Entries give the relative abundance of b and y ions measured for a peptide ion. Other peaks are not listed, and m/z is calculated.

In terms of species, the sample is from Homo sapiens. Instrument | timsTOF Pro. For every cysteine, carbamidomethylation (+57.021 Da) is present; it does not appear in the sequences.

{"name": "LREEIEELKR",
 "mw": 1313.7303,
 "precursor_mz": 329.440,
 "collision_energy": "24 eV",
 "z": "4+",
 "mz": [270.192,303.214,416.298,528.278,545.341,641.362,674.383,770.404],
 "ab": [10,53,100,23,51,51,60,61],
 "ion": ["b2","y2","y3","b4","y4","b5","y5","b6"]}

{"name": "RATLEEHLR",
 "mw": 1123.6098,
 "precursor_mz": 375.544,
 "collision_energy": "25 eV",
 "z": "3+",
 "mz": [288.203,329.193,425.262,442.277,554.305,571.320,683.347,700.362],
 "ab": [64,100,46,43,45,44,9,20],
 "ion": ["y2","b3","y3","b4","y4","b5","y5","b6"]}

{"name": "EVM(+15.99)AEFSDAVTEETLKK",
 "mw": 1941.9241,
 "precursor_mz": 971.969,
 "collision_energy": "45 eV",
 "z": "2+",
 "mz": [376.154,388.292,447.191,489.340,576.233,618.382,723.302,747.425,810.334,848.472,925.361,947.541,996.398,1018.578,1133.605,1220.637,1367.705,1496.748],
 "ab": [53,62,71,83,62,35,44,49,13,87,61,16,43,13,100,32,53,75],
 "ion": ["b3","y3","b4","y4","b5","y5","b6","y6","b7","y7","b8","y8","b9","y9","y10","y11","y12","y13"]}

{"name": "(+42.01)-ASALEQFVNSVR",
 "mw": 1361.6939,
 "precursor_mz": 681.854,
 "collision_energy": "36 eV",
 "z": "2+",
 "mz": [272.124,274.187,361.219,385.208,475.262,514.251,574.331,642.309,721.399,789.378,849.458,978.500,1091.584,1162.621,1249.654],
 "ab": [41,17,19,49,47,37,87,19,100,11,67,63,22,10,11],
 "ion": ["b3","y2","y3","b4","y4","b5","y5","b6","y6","b7","y7","y8","y9","y10","y11"]}

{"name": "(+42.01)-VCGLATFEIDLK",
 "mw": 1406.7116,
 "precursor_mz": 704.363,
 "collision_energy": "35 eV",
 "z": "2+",
 "mz": [260.197,302.117,359.138,375.224,472.222,488.308,543.260,617.350,644.307,764.419,865.467,920.418,936.504,1033.502,1049.588,1106.609,1266.640],
 "ab": [45,36,100,52,53,36,33,36,13,31,60,29,40,6,45,30,17],
 "ion": ["y2","b2","b3","y3","b4","y4","b5","y5","b6","y6","y7","b8","y8","b9","y9","y10","y11"]}

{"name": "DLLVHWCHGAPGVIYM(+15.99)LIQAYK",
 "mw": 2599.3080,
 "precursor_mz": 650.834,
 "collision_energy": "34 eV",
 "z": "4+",
 "mz": [229.118,310.176,342.202,381.213,441.271,509.272,523.273,559.764,578.330,595.282,622.356,643.809,672.319,721.854,735.440,764.409,778.396,859.927,882.475,924.440,1045.539,1046.529,1118.520,1189.557,1442.700],
 "ab": [17,22,20,61,32,33,47,25,15,48,17,24,100,26,29,29,28,22,17,12,18,18,10,10,17],
 "ion": ["b2","y2","b3","y3","b4","y4","y8 2+","b9 2+","b5","b10 2+","y5","b11 2+","b12 2+","b13 2+","y6","b6","b14 2+","b15 2+","y7","b7","y8","b18 2+","b9","b10","b13"]}

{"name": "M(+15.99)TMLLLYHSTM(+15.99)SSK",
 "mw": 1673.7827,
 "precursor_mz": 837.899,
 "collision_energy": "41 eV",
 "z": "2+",
 "mz": [234.145,249.090,321.177,380.131,468.212,493.215,569.260,606.299,656.292,719.383,793.351,882.446,956.414,1019.505,1069.498,1106.537,1182.582,1207.585,1295.666,1354.620,1426.707,1441.652,1527.755],
 "ab": [35,43,40,86,12,100,25,52,77,31,61,16,51,10,67,13,30,8,13,3,7,13,3],
 "ion": ["y2","b2","y3","b3","y4","b4","y5","b5","y6","b6","y7","b7","y8","b8","y9","b9","y10","b10","y11","b11","y12","b12","y13"]}

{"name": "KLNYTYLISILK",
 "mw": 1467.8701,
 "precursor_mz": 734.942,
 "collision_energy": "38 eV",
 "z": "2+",
 "mz": [260.197,356.229,373.281,460.313,519.293,573.397,620.340,686.481,783.404,849.544,896.488,950.592,1009.572,1096.604,1113.655,1209.688,1227.698,1322.772,1340.782],
 "ab": [79,99,23,64,50,73,46,68,59,58,98,100,20,53,23,19,22,59,44],
 "ion": ["y2","b3","y3","y4","b4","y5","b5","y6","b6","y7","b7","y8","b8","b9","y9","b10","y10","b11","y11"]}

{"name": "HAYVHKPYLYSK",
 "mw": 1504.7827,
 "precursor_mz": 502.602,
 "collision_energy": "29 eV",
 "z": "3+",
 "mz": [209.103,234.145,368.698,372.167,397.208,417.224,449.755,471.235,510.292,518.285,608.294,649.351,673.356,680.346,684.869,770.408,898.503],
 "ab": [58,40,42,41,45,64,35,58,30,42,19,24,100,39,40,29,27],
 "ion": ["b2","y2","b6 2+","b3","y3","b7 2+","y7 2+","b4","y4","y8 2+","b5","y10 2+","y5","b11 2+","y11 2+","y6","y7"]}